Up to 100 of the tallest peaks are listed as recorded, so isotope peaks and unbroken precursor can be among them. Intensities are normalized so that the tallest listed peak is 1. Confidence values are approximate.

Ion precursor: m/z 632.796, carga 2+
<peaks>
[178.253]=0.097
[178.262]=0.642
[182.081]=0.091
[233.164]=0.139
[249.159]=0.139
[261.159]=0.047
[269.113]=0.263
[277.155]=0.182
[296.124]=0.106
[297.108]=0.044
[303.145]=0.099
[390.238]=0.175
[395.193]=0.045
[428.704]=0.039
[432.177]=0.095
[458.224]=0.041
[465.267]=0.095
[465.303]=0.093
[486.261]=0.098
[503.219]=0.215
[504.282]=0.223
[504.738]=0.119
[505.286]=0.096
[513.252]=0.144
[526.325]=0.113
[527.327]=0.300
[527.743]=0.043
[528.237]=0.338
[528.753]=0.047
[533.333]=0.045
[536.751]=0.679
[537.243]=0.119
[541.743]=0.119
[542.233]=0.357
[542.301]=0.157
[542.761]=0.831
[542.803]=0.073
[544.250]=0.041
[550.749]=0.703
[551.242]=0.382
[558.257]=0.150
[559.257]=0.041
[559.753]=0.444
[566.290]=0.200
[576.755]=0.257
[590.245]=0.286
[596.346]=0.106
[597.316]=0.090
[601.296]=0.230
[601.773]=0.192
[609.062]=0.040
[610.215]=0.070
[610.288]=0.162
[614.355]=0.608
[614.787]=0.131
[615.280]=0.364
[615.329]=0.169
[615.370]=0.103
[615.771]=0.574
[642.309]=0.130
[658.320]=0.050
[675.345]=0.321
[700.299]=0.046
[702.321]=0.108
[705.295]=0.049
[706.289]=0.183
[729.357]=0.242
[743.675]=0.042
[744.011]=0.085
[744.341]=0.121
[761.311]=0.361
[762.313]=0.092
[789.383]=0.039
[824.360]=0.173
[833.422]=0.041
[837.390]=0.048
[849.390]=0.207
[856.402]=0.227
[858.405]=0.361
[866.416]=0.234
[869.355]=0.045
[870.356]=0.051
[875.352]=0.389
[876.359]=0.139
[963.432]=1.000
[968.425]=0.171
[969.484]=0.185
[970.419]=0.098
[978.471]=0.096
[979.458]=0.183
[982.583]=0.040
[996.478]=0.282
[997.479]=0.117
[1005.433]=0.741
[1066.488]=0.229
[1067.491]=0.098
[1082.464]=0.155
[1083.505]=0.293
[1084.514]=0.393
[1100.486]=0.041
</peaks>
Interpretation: LYINGNGTYSY
Estimated probability: 0.99
Modifications: none
Chemical formula: C58H81N13O19
Calculated mass: 1263.5772 Da
Intensity explained: 24%
Bonds covered: 7 of 10
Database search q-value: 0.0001
Source protein: Nucleolar protein 4 (NOL4, O94818)
Precursor neutral mass: 1263.577 Da
Annotated peaks: 182.081: y1, 249.159: a2, 269.113: y2, 277.155: b2, 390.238: b3, 432.177: y3, 504.282: b4, 505.286: b4 iso1, 590.245: y5, 658.320: b6-NH3, 675.345: b6, 761.311: y7, 762.313: y7 iso1, 833.422: b8, 875.352: y8, 876.359: y8 iso1, 970.419: y9-H2O, 978.471: b9-H2O, 979.458: b9-NH3, 996.478: b9, 997.479: b9 iso1, 1066.488: b10-NH3, 1067.491: b10-NH3 iso1, 1083.505: b10, 1084.514: b10 iso1

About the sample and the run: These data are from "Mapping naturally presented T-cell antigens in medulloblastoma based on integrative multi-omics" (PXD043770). The analysed material came from Homo sapiens. The sample: material: brain tumor tissue; clinical group: medulloblastoma; extract: HLA class I immunoprecipitation (W6/32). The samples were not digested with a protease. The mass spectrometer used was Orbitrap Fusion Lumos, with CID as the fragmentation method.